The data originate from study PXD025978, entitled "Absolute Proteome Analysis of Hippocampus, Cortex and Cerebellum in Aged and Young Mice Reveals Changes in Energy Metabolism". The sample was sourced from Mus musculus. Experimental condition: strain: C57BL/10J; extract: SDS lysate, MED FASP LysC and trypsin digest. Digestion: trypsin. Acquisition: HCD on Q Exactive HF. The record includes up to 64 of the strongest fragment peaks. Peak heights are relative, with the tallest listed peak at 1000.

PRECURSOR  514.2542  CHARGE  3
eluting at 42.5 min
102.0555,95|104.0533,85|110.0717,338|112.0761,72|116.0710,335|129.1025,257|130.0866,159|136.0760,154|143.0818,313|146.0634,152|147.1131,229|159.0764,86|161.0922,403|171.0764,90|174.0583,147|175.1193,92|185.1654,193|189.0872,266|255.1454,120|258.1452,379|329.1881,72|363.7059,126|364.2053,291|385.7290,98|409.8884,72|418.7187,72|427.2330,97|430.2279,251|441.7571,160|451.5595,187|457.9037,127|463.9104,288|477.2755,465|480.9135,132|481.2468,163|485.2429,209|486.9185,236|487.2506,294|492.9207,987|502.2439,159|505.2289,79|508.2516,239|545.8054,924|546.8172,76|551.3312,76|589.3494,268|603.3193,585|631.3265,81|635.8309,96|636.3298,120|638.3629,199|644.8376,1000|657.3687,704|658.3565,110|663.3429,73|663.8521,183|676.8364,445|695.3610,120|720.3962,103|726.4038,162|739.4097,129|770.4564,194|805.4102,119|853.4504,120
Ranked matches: {"STM[Oxidation]DHARHGFLPR": "confident"}
Mods: oxidation on M3
Molecular formula: C65H101N23O19S
Error: +2.8 ppm
Intensity explained: 49%
Backbone bonds with an ion: 9 of 12
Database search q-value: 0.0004
Protein: Myelin basic protein (Mbp, P04370)
Residues: 151-163
Taxon: Mus musculus
Observed mass: 1539.741 Da
Termini: one end was not made by the enzyme
Residues whose order the peaks leave open: G9-P12
Peak assignments:
175.1193  y_1 +R
589.3494  y_5
726.4038  y_6 +H
363.7059  y_6++
441.7571  y_7++ +R
477.2755  y_8++ +A
545.8054  y_9++ +H
603.3193  y_10++ +D
676.8364  y_11++ +M[Oxidation]
451.5595  y_11+++
485.2429  y_12+++ +T
189.0872  b_2 +ST
255.1454  y_2-NH3
644.8376  y_11-CH4SO++
171.0764  b_2-H2O
161.0922  a_2
492.9207  prec-CH4SO+++
508.2516  prec-H2O+++
104.0533  immonium M
110.0717  immonium H